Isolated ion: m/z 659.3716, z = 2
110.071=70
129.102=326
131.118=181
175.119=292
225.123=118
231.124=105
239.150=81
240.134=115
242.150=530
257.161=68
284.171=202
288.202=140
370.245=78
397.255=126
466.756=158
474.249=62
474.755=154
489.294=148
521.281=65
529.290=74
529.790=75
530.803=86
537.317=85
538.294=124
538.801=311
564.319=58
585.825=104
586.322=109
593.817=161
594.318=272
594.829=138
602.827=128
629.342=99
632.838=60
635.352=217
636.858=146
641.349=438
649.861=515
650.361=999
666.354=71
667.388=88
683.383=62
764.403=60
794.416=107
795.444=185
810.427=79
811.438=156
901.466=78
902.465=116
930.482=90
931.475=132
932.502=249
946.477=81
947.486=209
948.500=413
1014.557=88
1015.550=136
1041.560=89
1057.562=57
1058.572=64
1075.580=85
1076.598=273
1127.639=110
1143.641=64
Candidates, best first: no reliable match

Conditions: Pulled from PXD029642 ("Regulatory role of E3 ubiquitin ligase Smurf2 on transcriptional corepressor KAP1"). The material is from Homo sapiens. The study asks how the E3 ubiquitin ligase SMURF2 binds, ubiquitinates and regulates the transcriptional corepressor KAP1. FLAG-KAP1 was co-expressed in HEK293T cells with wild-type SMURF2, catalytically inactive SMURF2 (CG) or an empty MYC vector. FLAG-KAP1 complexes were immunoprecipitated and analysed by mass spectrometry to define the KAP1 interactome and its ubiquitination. The sample: strain: HEK293T; material: cells; genotype: FLAG-KAP1 overexpression. The proteins were cleaved with trypsin. Fragmentation by HCD; spectra measured on Q Exactive.